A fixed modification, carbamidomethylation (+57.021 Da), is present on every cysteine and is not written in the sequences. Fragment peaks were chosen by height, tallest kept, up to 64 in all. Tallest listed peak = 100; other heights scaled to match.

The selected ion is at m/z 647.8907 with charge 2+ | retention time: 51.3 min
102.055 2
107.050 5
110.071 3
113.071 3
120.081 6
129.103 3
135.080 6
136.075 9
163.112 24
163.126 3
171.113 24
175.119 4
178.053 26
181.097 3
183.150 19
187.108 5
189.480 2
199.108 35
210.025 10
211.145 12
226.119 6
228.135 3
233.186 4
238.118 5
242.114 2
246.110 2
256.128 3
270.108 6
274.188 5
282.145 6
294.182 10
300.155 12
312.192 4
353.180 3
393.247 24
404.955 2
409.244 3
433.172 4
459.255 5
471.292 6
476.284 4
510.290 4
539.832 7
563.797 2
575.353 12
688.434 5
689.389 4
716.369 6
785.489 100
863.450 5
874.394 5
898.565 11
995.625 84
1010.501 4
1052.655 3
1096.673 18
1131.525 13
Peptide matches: {"TPTPLPIVSITR": "very strong, 99%"}
PTMs: none
Theoretical neutral mass: 1293.7656 Da
Precursor mass error: +0.9 ppm
Explained intensity: 68%
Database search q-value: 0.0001
Residues the ladder does not order: T1-P2, S9-T11
Annotation: a2 at 171.113, y1 at 175.119, b2-H2O at 181.097, internal PL-CO at 183.150, internal VS at 187.108, b2 at 199.108, internal PL at 211.145, b3-H2O at 282.145, internal TPL-H2O at 294.182, b3 at 300.155, internal TPL at 312.192, y7²⁺ at 393.247, internal PTPL at 409.244, y4-NH3 at 459.255, y4 at 476.284, b5 at 510.290, y10-H2O²⁺ at 539.832, y5 at 575.353, y6 at 688.434, y7 at 785.489, y8 at 898.565, y9 at 995.625, y10 at 1096.673

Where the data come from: Protease used: trypsin. The measurements used Q Exactive as the mass spectrometer and HCD for fragmentation.